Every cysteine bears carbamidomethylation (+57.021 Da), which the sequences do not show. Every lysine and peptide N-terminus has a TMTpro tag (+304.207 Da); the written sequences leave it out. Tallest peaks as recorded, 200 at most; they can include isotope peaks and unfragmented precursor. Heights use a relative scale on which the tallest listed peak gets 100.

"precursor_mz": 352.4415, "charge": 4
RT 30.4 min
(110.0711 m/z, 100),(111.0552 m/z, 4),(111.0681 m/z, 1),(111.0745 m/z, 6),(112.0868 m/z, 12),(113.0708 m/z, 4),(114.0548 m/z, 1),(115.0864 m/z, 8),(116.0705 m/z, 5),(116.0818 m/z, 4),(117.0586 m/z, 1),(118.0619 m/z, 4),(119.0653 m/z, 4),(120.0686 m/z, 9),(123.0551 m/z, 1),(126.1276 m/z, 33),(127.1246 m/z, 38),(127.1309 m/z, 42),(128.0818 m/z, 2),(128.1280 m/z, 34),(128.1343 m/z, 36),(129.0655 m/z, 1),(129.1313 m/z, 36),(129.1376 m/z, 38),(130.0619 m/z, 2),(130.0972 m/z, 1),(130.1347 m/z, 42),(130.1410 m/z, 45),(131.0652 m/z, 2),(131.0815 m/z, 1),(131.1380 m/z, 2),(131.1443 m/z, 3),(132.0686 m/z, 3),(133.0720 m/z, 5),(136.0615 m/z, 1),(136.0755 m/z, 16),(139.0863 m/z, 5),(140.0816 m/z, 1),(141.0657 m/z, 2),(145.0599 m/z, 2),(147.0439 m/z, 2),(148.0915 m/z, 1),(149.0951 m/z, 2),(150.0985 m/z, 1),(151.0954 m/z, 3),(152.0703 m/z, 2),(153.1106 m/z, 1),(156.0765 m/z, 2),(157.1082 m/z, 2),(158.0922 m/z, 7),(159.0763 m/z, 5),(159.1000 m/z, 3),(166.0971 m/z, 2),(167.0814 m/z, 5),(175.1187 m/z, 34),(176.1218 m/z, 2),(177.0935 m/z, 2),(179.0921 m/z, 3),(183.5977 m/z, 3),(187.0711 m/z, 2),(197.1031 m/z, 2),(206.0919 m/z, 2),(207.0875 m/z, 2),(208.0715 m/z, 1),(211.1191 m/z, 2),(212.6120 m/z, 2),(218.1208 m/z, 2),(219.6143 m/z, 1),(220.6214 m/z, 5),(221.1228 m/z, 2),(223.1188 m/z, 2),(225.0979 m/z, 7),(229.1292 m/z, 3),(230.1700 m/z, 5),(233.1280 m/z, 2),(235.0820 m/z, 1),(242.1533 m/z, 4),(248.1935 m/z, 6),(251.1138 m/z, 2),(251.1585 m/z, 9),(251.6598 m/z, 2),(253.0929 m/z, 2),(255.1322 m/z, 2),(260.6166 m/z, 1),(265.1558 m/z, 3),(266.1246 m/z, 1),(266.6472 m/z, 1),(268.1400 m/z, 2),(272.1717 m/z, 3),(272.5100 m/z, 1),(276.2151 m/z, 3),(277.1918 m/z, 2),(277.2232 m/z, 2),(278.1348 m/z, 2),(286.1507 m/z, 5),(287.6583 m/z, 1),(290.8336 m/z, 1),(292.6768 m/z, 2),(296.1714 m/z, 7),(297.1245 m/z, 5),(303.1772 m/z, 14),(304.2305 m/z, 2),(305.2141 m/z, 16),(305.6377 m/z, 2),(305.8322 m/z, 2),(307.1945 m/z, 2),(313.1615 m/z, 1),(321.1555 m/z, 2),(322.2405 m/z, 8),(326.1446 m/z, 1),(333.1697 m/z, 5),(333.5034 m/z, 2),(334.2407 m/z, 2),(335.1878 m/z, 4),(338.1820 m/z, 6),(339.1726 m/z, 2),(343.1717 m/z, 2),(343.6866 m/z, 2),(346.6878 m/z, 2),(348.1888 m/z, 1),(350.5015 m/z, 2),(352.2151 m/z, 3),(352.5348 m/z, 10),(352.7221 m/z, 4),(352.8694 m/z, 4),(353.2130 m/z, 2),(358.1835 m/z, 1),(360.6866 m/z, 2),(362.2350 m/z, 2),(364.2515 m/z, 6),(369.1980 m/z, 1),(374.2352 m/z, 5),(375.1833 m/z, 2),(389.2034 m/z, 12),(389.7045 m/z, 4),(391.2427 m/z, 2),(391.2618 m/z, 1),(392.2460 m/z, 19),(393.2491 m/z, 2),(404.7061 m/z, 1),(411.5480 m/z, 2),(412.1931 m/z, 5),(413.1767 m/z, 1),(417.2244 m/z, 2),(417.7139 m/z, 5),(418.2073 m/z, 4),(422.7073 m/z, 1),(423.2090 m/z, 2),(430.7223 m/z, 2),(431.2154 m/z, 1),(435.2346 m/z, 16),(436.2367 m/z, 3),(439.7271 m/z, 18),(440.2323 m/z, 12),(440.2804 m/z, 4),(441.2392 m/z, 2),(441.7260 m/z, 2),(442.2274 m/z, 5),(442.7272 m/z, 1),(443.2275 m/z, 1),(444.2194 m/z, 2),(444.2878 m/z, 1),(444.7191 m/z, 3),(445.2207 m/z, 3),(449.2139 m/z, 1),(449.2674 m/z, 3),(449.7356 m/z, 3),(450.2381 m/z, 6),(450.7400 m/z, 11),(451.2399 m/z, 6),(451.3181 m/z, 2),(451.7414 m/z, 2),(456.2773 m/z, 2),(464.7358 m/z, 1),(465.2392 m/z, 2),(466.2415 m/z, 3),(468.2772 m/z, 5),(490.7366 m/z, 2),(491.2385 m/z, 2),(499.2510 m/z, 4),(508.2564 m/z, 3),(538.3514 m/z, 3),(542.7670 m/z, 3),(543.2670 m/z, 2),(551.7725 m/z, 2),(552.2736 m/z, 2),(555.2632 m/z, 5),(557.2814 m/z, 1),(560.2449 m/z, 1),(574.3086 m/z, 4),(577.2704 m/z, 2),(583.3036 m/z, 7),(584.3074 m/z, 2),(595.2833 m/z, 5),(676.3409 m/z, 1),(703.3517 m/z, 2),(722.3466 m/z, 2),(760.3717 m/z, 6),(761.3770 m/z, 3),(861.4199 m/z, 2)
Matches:
- SHTGERPYR 99%
Calculated monoisotopic mass: 1405.7387 Da
Matched intensity: 64%
Backbone bonds with an ion: 7 of 8
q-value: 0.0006
Ion assignments:
- 110.0711: imm(H)
- 111.0745: imm(H)+i
- 112.0868: imm(R-NH3)
- 126.1276: tag reporter
- 127.1246: tag reporter
- 127.1309: tag reporter
- 128.1280: tag reporter
- 128.1343: tag reporter
- 129.1313: tag reporter
- 129.1376: tag reporter
- 130.1347: tag reporter
- 130.1410: tag reporter
- 131.0815: internal TG-CO
- 131.1380: tag reporter
- 131.1443: tag reporter
- 136.0755: imm(Y)
- 141.0657: internal TG-H2O
- 157.1082: y1-H2O
- 158.0922: y1-NH3
- 159.0763: internal TG
- 175.1187: y1
- 176.1218: y1+i
- 187.0711: internal GE
- 218.1208: y3(2+)
- 265.1558: b2(2+)
- 268.1400: internal ER-H2O
- 286.1507: internal ER
- 287.6583: y4-NH3(2+)
- 296.1714: y4(2+)
- 305.2141: cleaved tag
- 321.1555: y2-NH3
- 335.1878: b4-H2O(2+)
- 338.1820: y2
- 339.1726: y8(3+)
- 343.1717: internal GER
- 348.1888: p-NH3(4+)
- 364.2515: a1
- 389.2034: y6(2+)
- 389.7045: y6(2+)+i
- 392.2460: b1
- 393.2491: b1+i
- 411.5480: b8(3+)
- 417.2244: y3-H2O
- 418.2073: y3-NH3
- 430.7223: y7-H2O(2+)
- 431.2154: y7-NH3(2+)
- 435.2346: y3
- 436.2367: y3+i
- 439.7271: y7(2+)
- 440.2323: y7(2+)+i
- 444.2194: internal TGER
- 499.2510: y8-H2O(2+)
- 508.2564: y8(2+)
- 574.3086: y4-NH3
- 703.3517: y5-NH3
- 760.3717: y6-NH3
- 761.3770: y6-NH3+i
- 861.4199: y7-NH3

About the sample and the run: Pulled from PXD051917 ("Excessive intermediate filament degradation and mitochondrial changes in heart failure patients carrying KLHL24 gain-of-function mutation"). The sample originates from Homo sapiens. Protease: trypsin. For these measurements the instrument was Orbitrap Exploris 480 and fragmentation was done by HCD.